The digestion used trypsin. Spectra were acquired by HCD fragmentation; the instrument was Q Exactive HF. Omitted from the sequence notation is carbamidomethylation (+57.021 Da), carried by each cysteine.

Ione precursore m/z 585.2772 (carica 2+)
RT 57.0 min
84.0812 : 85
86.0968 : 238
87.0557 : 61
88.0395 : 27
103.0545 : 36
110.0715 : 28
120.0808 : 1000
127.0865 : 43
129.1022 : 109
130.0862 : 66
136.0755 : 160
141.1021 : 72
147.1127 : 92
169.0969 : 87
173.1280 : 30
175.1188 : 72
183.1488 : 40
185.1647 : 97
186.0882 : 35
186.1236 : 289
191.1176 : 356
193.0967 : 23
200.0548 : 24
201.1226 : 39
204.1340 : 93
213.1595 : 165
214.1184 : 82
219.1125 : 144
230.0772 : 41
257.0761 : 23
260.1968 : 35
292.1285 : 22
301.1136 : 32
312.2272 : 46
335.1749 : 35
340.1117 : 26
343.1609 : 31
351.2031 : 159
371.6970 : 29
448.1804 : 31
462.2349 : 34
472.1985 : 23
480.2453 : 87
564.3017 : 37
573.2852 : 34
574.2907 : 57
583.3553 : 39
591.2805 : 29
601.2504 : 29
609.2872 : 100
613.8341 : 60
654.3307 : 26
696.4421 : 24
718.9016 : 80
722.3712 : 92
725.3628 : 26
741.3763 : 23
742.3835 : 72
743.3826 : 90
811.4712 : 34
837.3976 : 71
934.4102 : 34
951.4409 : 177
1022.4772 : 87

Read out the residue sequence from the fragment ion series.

The 2+ precursor ion, m/z 585.2772, has neutral mass 1168.540 Da.

Stepping through the y ions from the C-terminus, beginning from water plus a proton (19.018):
y1 147.1127: +128.0949 = K
y2 204.1340: +57.0213 = G
y3 351.2031: +147.0691 = F
y4 480.2453: +129.0422 = E
y5 609.2872: +129.0419 = E
y6 722.3712: +113.0840 = L/I
y7 837.3976: +115.0264 = D
y8 951.4409: +114.0433 = N
y9 1022.4772: +71.0363 = A
End of the y ladder to MH+: 147.07 = F

b-ion ladder, read starting at the N-terminus, from a single proton (1.007):
b2 219.1125: +218.1052 = maybe A + F; order not shown
b4 448.1804: +229.0679 = maybe D + N; order not shown

So the match is FANDLEEFGK, and its mass works out to 1168.540 Da. The steps do not tell L from I, so the letters chosen there are not shown by the ladders.

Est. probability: 99%
Annotated peaks: immonium K-NH3 84.0812; immonium L/I 86.0968; immonium N 87.0557; immonium D 88.0395; immonium F 120.0808; y1-H2O 129.1022; y1-NH3 130.0862; y1 147.1127; int(AN) 186.0882; y2-H2O 186.1236; a2 191.1176; y2 204.1340; b2 219.1125; int(ND) 230.0772; int(AND) 301.1136; int(NDL) 343.1609; y3 351.2031; b4 448.1804; y4-H2O 462.2349; y4 480.2453; y5-H2O 591.2805; y5 609.2872; y6 722.3712; y7 837.3976; y8-NH3 934.4102; y8 951.4409; y9 1022.4772